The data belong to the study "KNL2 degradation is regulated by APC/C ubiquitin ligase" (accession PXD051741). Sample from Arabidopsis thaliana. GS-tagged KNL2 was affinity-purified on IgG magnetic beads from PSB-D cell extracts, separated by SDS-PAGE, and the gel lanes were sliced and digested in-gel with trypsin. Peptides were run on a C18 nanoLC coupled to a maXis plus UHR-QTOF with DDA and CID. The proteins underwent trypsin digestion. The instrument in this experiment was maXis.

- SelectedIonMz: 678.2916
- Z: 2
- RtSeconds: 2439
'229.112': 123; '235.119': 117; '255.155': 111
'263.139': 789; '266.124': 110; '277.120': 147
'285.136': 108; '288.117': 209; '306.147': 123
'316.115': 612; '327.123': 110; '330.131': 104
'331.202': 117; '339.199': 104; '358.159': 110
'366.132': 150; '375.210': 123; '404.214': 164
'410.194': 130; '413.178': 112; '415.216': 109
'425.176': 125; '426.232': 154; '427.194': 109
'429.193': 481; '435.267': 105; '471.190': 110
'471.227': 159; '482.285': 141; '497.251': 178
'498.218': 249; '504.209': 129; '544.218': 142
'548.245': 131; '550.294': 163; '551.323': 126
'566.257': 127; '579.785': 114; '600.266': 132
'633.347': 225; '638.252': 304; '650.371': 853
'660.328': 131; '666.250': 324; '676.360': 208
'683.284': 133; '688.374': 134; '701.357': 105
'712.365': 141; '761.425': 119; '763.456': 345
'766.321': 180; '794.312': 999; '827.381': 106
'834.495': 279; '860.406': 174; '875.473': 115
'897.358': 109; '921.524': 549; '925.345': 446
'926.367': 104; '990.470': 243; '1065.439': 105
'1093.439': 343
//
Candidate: SYDYHQMPAPF
Est. probability: 99%
Modified residues: none | Elemental formula: C63H82N14O18S | Calculated monoisotopic mass: 1354.5652 Da | Bond coverage: 6 of 10 | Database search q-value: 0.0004 | Peptide ends: one end was not made by the enzyme
Peaks accounted for: y(2) = 263.139; b(3) = 366.132; int. DYHQ = 544.218; a(5) = 638.252; b(5) = 666.250; b(6) = 794.312; y(7) = 827.381; a(7) = 897.358; b(7) = 925.345; y(8) = 990.470; a(9) = 1065.439; b(9) = 1093.439